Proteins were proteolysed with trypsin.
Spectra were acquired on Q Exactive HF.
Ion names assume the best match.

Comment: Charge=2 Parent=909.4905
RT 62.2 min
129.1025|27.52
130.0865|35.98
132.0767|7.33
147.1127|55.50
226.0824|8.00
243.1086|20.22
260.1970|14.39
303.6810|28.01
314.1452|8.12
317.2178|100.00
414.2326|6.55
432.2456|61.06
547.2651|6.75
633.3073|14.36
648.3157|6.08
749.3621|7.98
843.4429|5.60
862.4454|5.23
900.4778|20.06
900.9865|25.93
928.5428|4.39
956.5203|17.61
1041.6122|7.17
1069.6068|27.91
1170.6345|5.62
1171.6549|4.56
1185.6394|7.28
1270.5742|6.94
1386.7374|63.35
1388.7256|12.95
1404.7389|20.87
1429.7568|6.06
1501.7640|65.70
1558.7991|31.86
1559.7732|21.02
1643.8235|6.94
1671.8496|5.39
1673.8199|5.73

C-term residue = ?
K, that is, lysine.

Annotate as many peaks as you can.
m/z 147.11: y1
m/z 260.20: y2
m/z 317.22: y3
m/z 432.25: y4
m/z 547.27: y5
m/z 648.32: y6
m/z 749.36: y7
m/z 862.45: y8
m/z 243.11: b2
m/z 314.15: b3
m/z 633.31: b5
m/z 843.44: b7
m/z 956.52: b8
m/z 1069.61: b9
m/z 1386.74: b12
m/z 1501.76: b13
m/z 1558.80: b14
m/z 1671.85: b15
m/z 129.10: y1-H2O
m/z 130.09: y1-NH3
m/z 414.23: y4-H2O
m/z 226.08: b2-NH3
m/z 1041.61: a9
m/z 900.48: p-H2O++
m/z 900.99: p-NH3++

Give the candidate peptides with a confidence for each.
#1 NQAYRPLLLTTDN(deam)GIK (high, 99%)